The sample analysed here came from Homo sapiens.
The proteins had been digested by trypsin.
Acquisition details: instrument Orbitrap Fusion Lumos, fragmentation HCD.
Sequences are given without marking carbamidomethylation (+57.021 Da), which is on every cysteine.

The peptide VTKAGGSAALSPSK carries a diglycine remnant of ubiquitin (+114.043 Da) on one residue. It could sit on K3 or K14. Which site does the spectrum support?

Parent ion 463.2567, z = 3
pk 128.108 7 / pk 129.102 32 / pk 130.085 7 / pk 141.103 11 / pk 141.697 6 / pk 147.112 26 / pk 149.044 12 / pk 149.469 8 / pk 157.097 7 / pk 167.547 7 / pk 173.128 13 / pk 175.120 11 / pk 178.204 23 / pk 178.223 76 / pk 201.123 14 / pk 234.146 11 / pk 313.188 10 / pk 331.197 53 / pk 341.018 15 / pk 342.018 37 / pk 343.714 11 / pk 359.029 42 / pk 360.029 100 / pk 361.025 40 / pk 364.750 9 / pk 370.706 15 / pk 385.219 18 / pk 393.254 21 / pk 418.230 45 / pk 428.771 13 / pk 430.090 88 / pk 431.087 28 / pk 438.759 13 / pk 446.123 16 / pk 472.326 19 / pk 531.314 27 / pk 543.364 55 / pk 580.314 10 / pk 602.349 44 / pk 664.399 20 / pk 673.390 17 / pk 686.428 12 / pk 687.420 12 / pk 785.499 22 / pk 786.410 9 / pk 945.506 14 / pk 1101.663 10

The modified site is K3, giving VTK(+114.04)AGGSAALSPSK. y3 at 331.197, y4 at 418.230 and y6 at 602.349 will fit K3 but will not fit K14.

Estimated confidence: firm
Assigned peaks: y1-H2O 129.102, y1-NH3 130.085, y1 147.112, y3-H2O(2+) 157.097, a2 173.128, b2 201.123, y2 234.146, y3-H2O 313.188, y3 331.197, y4 418.230, y5 531.314, y6 602.349, y7 673.390, b8 786.410, y11 945.506